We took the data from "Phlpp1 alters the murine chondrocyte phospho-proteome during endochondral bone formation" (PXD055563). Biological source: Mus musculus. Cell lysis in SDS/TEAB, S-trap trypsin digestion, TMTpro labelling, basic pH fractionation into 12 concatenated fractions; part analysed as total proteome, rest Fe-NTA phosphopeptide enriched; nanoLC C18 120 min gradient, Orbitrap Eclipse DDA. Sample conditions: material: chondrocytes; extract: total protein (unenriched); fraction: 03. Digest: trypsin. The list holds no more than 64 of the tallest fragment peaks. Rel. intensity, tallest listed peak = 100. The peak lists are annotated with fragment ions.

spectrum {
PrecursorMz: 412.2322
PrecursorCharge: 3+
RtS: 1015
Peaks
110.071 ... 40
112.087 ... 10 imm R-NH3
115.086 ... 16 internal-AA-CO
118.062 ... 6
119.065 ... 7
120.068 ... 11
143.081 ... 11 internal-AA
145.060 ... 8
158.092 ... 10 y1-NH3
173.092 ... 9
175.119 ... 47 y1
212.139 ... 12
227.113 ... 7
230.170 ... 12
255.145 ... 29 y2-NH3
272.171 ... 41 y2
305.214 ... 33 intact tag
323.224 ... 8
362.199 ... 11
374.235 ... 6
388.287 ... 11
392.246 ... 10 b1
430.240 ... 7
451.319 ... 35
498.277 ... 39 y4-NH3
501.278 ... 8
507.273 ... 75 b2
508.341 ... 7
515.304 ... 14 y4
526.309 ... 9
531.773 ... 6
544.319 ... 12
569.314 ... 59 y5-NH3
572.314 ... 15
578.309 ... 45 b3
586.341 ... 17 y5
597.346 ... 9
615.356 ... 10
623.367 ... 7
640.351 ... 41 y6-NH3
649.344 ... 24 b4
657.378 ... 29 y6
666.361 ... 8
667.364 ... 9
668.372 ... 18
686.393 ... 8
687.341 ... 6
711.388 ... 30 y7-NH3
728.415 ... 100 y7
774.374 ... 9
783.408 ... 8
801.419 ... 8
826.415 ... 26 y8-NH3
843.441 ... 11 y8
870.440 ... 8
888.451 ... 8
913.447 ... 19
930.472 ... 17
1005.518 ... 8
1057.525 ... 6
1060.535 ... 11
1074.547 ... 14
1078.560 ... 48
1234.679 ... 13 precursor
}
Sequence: (tmtpro)-SDAAASRPR
Certainty: 99%
Elemental formula: C44[13C]7H88N16[15N]2O17; Theoretical neutral mass: 1233.6750 Da; Explained intensity: 60%; Cleavages seen: 7 of 8; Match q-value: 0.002; Protein: Large ribosomal subunit protein eL6 (Rpl6, P47911); Taxon: Mus musculus; Neutral mass: 1233.675 Da; Termini: one end was not made by the enzyme; Order not shown by the fragments: S6-R7